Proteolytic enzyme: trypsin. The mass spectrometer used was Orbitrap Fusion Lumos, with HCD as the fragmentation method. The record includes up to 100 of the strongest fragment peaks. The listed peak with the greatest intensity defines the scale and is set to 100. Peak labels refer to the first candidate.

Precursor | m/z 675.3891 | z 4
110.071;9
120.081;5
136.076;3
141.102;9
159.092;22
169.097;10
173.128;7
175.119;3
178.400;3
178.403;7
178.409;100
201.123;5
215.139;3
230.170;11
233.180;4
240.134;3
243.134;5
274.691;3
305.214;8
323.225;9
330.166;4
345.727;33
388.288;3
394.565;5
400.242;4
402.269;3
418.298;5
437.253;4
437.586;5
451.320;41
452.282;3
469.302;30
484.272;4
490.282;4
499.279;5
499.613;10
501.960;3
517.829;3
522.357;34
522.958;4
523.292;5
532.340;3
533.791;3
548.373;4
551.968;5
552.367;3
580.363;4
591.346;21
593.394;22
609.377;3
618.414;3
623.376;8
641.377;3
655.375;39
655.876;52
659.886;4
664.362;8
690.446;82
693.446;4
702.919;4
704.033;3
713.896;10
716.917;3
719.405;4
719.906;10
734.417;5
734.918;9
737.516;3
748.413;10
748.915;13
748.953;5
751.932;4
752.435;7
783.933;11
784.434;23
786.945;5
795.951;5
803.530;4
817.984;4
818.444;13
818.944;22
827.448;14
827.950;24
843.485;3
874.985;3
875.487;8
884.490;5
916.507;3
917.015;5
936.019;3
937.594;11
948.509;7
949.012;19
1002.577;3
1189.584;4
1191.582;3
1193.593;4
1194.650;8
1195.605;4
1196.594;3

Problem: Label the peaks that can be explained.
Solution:
m/z 451.320: y1+ +K(tmtpro)
m/z 522.357: y2+ +A
m/z 593.394: y3+ +A
m/z 690.446: y4+ +P
m/z 345.727: y4++
m/z 803.530: y5+ +L
m/z 402.269: y5++
m/z 737.516: b1+ +(tmtpro)-K(tmtpro)
m/z 937.594: b3+ +AE
m/z 469.302: b3++
m/z 517.829: b4++ +P
m/z 591.346: b5++ +M(ox)
m/z 655.375: b6++ +Q
m/z 748.413: b7++ +W
m/z 783.933: b8++ +A
m/z 827.448: b9++ +S
m/z 948.509: b11++ +LE
m/z 818.444: b9-H2O++
m/z 874.985: b10-H2O++
m/z 141.102: int(PA-CO)
m/z 169.097: int(PA)
m/z 173.128: int(SL-CO)
m/z 201.123: int(SL)
m/z 215.139: int(LE-CO)
m/z 240.134: int(PAA)
m/z 243.134: int(LE)
m/z 330.166: int(SLE)
m/z 159.092: immonium W
m/z 305.214: intact tag
m/z 655.876: b6++ M+1
m/z 748.915: b7++ M+1
m/z 818.944: b9-H2O++ M+1
m/z 827.950: b9++ M+1

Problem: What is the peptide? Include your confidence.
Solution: (tmtpro)-K(tmtpro)AEPM(ox)QWASLELPAAK(tmtpro) (confidence 0.99)

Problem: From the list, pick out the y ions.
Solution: y1, y2, y3, y4 and y5.

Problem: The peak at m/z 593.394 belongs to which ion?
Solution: m/z 593.394 is assigned as y3+, that is, the last 3 residues (AAK), charge 1+.

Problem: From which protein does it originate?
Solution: Cysteine and histidine-rich domain-containing protein 1 (CHORDC1, Q9UHD1), residues 306 to 321.

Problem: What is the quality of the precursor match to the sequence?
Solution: -2.7 ppm, based on a calculated m/z of 675.3909.